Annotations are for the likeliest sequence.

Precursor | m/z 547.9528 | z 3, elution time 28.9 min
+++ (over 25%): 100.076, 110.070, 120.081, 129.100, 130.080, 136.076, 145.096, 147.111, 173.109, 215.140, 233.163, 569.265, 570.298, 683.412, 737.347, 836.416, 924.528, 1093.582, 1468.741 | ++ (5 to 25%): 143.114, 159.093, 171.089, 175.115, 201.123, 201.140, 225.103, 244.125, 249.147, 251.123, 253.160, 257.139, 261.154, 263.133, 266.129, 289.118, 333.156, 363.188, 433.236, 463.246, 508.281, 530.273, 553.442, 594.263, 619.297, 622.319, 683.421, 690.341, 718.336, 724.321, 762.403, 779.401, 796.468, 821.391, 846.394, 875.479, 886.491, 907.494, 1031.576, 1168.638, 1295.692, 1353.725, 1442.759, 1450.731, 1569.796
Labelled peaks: 120.081 = immonium F | 110.070 = immonium H | 924.528 = y8 | 147.111 = y1 | 570.298 = y5 | 796.468 = y7 | 718.336 = b6 | 846.394 = b7 | 1442.759 = y12 | 433.236 = y4 | 690.341 = a6 | 907.494 = y8-NH3
Peptide call: AQHSFFQLIHQGTK 35% / AQHSFFQLLHQGTK 35%
I/L variants: identical fragment masses.
Observed mass: 1640.837 Da

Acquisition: The proteins had been digested by trypsin.